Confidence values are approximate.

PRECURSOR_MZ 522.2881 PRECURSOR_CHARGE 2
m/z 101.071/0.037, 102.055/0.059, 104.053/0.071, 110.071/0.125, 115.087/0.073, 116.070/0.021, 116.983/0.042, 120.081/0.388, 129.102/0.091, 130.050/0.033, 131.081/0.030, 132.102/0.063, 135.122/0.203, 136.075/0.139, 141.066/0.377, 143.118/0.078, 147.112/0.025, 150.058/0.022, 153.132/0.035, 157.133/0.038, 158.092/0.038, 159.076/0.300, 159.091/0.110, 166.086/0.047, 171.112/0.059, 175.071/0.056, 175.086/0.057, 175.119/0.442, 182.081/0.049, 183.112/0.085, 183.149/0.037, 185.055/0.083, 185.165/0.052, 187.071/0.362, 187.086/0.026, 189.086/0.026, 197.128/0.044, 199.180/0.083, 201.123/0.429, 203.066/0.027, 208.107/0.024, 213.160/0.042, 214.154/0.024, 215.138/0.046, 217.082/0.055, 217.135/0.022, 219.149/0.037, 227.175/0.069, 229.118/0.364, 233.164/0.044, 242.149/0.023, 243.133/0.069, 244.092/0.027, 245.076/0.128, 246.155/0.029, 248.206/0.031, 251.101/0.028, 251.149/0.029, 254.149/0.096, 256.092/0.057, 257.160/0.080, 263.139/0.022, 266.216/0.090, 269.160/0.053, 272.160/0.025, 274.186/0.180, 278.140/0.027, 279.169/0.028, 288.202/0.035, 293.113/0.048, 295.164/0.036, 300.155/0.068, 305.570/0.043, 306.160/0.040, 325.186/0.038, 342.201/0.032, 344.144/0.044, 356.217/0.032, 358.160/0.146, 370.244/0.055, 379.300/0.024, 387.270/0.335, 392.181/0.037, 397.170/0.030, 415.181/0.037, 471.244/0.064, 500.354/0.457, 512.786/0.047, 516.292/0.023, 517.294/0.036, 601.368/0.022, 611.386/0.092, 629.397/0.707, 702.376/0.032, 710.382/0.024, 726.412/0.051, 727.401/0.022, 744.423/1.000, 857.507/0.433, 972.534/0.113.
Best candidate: ADLDELLVR
Probability correct: 99%
Could also be: -
Modified residues: none
Molecular formula: C45H78N12O16
Theoretical neutral mass: 1042.5659 Da
Mass error: -4.0 ppm
Share of listed intensity explained: 63%
Bonds covered: 8 of 8
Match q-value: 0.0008
Protein: Basement membrane-specific heparan sulfate proteoglycan core protein (Hspg2, Q05793)
Location: 1486-1494
Taxon: Mus musculus
Measured neutral mass: 1042.562 Da
Order taken from the database: none
Labelled peaks: 102.055: immonium E | 158.092: y1-NH3 | 159.076: a2 | 175.119: y1 | 185.165: int(LV-CO) | 187.071: b2 | 199.180: int(LL-CO) | 201.123: int(DL-CO) | 213.160: int(LV) | 215.138: int(EL-CO) | 217.082: int(DE-CO) | 227.175: int(LL) | 229.118: int(DL) | 243.133: int(EL) | 245.076: int(DE) | 257.160: y2-NH3 | 272.160: a3 | 274.186: y2 | 300.155: b3 | 344.144: int(DLD) | 356.217: int(ELL) | 358.160: int(LDE) | 370.244: y3-NH3 | 387.270: y3 | 397.170: b4-H2O | 415.181: b4 | 471.244: int(LDEL) | 500.354: y4 | 611.386: y5-H2O | 629.397: y5 | 726.412: y6-H2O | 727.401: y6-NH3 | 744.423: y6 | 857.507: y7 | 972.534: y8

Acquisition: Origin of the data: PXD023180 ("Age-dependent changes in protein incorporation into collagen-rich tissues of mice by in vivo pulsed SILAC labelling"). Source species: Mus musculus. Sample details: treatment: pulsed SILAC heavy lysine diet. enzyme=trypsin. Fragmentation was carried out by HCD.